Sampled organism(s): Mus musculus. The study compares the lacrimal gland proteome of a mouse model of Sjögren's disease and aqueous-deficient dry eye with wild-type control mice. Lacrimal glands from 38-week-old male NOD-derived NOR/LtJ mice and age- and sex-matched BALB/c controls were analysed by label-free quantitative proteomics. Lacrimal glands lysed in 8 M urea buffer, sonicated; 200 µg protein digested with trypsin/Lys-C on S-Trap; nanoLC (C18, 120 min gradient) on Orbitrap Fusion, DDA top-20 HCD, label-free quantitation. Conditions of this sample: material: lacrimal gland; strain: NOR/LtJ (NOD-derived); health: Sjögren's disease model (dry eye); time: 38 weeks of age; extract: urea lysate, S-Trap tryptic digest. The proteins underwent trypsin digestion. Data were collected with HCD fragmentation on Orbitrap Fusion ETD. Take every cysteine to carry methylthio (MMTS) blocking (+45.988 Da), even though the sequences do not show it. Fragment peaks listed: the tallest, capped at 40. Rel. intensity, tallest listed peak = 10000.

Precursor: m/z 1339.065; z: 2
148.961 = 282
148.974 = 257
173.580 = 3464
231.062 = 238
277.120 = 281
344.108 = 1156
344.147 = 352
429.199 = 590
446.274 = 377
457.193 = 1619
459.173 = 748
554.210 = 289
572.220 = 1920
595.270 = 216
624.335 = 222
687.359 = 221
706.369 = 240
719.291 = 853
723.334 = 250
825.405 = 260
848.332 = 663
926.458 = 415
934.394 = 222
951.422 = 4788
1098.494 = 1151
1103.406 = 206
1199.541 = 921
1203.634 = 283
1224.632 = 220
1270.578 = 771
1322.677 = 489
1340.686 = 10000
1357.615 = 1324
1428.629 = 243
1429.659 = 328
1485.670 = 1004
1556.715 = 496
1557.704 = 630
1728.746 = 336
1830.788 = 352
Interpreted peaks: y4 at 446.274 | y5 at 595.270 | y6 at 723.334 | y8 at 951.422 | y9 at 1098.494 | y10 at 1199.541 | y11 at 1270.578 | y12 at 1357.615 | y14 at 1485.670 | y15 at 1556.715 | y17 at 1728.746 | b3 at 344.108 | b4 at 457.193 | b5 at 572.220 | b6 at 719.291 | b7 at 848.332 | y8-NH3 at 934.394 | b5-H2O at 554.210 | a4 at 429.199 | int(DD) at 231.062 | int(FE) at 277.120 | int(DDL) at 344.147 | int(DDLD) at 459.173
Best candidate: [Acetyl]-ADDLDFETGDAGASATFPMQCSALR (prob. 99%)
Modified residues: acetylation on the N-terminus | Formula: C111H169N29O42S3 | Bond coverage: 16 of 24 | Neutral mass: 2676.115 Da